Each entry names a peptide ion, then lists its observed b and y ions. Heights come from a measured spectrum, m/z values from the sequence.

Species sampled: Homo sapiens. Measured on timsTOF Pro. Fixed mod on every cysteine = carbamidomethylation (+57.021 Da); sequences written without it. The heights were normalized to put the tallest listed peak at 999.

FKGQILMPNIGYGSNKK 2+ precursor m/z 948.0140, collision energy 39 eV
276.1707 [132] b2
461.2507 [361] b4
476.2827 [470] y4
533.3042 [722] y5
574.3348 [999] b5
687.4188 [108] b6
753.3890 [132] y7
818.4593 [566] b7
1077.5687 [626] y10
1142.6390 [313] b10
1208.6093 [108] y11
1321.6932 [409] y12
1434.7773 [650] y13
1619.8574 [120] y15

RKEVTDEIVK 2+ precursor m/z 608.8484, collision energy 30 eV
246.1812 [424] y2
359.2653 [969] y3
414.2459 [833] b3
488.3079 [726] y4
513.3143 [424] b4
614.3621 [500] b5
729.3890 [833] b6
858.4316 [999] b7
971.5156 [711] b8
1070.5841 [182] b9

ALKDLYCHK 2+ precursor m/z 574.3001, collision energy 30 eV
284.1717 [999] y2
313.2234 [872] b3
428.2504 [563] b4
444.2024 [854] y3
607.2657 [218] y4
720.3497 [854] y5
835.3767 [381] y6
963.4717 [818] y7

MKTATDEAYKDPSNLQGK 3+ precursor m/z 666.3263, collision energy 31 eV
260.1427 [423] b2
361.1904 [414] b3
372.2060 [999] y7^2
445.2769 [531] y4
493.7669 [108] y9^2
506.2262 [612] b9^2
559.3198 [351] y5
575.2986 [567] y10^2
610.8171 [576] y11^2
627.7872 [198] b11^2
646.3519 [423] y6
648.3021 [468] b6
719.8296 [216] b13^2
732.8519 [882] y13^2
743.4046 [648] y7
777.3447 [324] b7
818.8943 [540] y15^2
858.4316 [351] y8
869.4182 [954] y16^2
933.4656 [801] y17^2
986.5266 [99] y9
1011.4452 [414] b9
1149.5898 [558] y10

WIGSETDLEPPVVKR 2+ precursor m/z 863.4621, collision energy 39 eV
300.1707 [415] b2
357.1921 [661] b3
402.2823 [922] y3
573.2667 [738] b5
695.4563 [676] y6
824.4988 [353] y7
937.5829 [999] y8
1031.4680 [645] b9
1052.6099 [353] y9
1153.6576 [154] y10
1282.7002 [738] y11
1426.7537 [154] y13

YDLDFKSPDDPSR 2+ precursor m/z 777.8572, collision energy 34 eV
279.0975 [128] b2
359.2037 [999] y3
392.1816 [326] b3
474.2307 [425] y4
507.2086 [545] b4
589.2576 [276] y5
654.2770 [241] b5
686.3104 [935] y6
773.3424 [921] y7
782.3719 [340] b6
869.4039 [205] b7
901.4374 [305] y8
1048.5059 [333] y9
1081.4836 [248] b9
1163.5327 [298] y10
1196.5106 [559] b10
1276.6168 [411] y11

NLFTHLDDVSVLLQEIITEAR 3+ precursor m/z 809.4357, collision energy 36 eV
246.1561 [581] y2
375.2027 [523] b3
476.2463 [105] y4
476.2504 [500] b4
480.2614 [221] y8^2
589.3304 [418] y5
613.3093 [279] b5
621.3117 [755] b11^2
677.8537 [895] b12^2
702.4145 [325] y6
798.4250 [581] b14^2
831.4570 [476] y7
862.9464 [999] b15^2
919.4883 [337] b16^2
959.5156 [337] y8
1026.5522 [302] y18^2
1026.5542 [790] b18^2
1055.5156 [221] b9
1072.5997 [569] y9
1142.5476 [128] b10
1185.6837 [372] y10
1241.6161 [349] b11
1284.7522 [116] y11
1467.7842 [244] b13